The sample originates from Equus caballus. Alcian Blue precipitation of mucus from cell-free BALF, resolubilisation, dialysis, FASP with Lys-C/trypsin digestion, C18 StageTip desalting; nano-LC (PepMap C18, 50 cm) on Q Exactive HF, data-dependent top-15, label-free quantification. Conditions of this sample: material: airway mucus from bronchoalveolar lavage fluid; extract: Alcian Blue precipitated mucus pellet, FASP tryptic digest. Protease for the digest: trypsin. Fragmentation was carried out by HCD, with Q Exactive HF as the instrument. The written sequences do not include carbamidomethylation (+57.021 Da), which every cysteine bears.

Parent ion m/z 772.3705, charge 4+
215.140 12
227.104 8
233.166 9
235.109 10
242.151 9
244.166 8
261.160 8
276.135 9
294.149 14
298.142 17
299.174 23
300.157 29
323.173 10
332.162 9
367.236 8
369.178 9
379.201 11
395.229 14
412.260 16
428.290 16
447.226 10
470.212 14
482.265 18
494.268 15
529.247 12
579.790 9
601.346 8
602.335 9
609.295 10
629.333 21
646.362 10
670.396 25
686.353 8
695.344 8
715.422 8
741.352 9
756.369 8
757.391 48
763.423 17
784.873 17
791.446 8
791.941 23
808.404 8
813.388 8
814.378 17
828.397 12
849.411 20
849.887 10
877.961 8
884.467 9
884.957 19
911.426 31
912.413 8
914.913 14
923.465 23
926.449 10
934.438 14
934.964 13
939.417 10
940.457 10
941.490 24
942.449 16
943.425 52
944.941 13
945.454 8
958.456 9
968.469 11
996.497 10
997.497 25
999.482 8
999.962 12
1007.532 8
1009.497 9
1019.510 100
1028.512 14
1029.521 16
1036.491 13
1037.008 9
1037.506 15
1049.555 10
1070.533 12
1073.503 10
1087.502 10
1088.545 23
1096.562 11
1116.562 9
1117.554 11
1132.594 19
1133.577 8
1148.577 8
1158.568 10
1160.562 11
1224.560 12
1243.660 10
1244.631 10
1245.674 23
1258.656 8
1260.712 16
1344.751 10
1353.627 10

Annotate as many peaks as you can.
{"294.15": "y2", "298.14": "b3", "332.16": "int(PSF)", "369.18": "b4", "482.27": "b5", "494.27": "y4", "609.30": "y5", "629.33": "b6", "686.35": "int(PEALFQ)", "741.35": "y13^2+", "756.37": "y6", "757.39": "b7", "784.87": "y14^2+", "911.43": "y17-CH4SO^2+", "914.91": "y16^2+", "923.47": "b9-H2O", "940.46": "y8-H2O", "941.49": "b9", "943.43": "y17^2+", "958.46": "y8", "999.96": "y18^2+", "1070.53": "b10-H2O", "1073.50": "y19^2+", "1087.50": "y9", "1088.55": "b10", "1160.56": "y10-CH4SO", "1224.56": "y10", "1258.66": "b12"}

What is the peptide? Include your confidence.
APEALFQPSFLGMESSGIHETTFN[+0.9840]SIM[+15.9949]K
Confidence: 98%

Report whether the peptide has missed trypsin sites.
Missed sites: 0.

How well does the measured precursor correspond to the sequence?
The deviation from the calculated m/z of 772.3676 is +3.8 ppm.

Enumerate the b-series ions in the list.
b3, b4, b5, b6, b7, b9, b10 and b12.

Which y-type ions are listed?
y2, y4, y5, y6, y8, y9, y10, y13, y14, y16, y17, y18 and y19.